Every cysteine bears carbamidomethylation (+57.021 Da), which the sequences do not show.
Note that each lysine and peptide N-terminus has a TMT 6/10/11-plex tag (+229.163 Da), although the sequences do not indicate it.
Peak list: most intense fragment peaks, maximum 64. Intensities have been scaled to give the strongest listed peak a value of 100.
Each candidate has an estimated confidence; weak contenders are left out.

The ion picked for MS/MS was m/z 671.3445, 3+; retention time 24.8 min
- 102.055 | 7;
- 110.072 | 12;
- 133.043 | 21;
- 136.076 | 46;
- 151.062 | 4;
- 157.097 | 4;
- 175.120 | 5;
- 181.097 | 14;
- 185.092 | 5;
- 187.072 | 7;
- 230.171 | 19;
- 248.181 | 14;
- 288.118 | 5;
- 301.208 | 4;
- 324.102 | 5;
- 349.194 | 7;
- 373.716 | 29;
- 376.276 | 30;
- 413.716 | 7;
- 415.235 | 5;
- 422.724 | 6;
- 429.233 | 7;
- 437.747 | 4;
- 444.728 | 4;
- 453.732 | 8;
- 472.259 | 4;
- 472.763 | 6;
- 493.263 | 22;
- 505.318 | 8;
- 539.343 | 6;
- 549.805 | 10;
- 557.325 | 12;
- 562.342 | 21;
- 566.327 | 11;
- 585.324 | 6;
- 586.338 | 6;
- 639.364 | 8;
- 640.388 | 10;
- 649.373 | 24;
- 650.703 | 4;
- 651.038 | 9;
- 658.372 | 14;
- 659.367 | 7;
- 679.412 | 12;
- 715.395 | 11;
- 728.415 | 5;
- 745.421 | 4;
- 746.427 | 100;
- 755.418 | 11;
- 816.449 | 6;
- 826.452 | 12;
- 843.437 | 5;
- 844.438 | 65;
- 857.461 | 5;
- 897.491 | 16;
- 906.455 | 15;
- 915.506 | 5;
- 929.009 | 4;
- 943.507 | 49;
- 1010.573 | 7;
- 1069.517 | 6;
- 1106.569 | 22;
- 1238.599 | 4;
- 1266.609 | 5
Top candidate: AQGATGEVYCPSGEK
Reliability: 0.99
Chemical formula: C80[13C]8H140N20[15N]2O29S | Calculated monoisotopic mass: 2011.0086 Da | Precursor error: +1.5 ppm | Share of listed intensity explained: 67% | Bonds covered: 12 of 14 | Precursor neutral mass: 2011.012 Da
Assignments: 376.28 (y1); 505.32 (y2); 562.34 (y3); 649.37 (y4); 746.43 (y5); 373.72 (y5²⁺); 906.46 (y6); 453.73 (y6²⁺); 1069.52 (y7); 301.21 (b1); 557.33 (b4); 658.37 (b5); 715.40 (b6); 844.44 (b7); 943.51 (b8); 1106.57 (b9); 1266.61 (b10); 728.42 (y5-H2O); 444.73 (y6-H2O²⁺); 915.51 (a8); 1238.60 (a10); 157.10 (int PS-CO); 185.09 (int PS); 187.07 (int GE); 288.12 (int TGE); 324.10 (int YC); 102.06 (Imm-E); 133.04 (Imm-C(cam)); 136.08 (Imm-Y); 230.17 (whole tag)

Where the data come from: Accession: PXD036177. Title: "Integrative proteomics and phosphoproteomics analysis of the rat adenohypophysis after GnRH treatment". The sample analysed here came from Rattus norvegicus. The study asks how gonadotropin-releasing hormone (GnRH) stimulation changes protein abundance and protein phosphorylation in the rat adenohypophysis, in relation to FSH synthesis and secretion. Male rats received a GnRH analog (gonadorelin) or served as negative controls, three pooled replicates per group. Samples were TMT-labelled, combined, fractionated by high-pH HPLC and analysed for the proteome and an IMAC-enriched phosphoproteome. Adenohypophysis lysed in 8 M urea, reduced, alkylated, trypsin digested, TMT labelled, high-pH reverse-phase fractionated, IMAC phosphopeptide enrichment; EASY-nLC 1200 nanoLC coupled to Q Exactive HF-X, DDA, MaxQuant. Cleaved with trypsin. For these spectra the fragmentation method was HCD.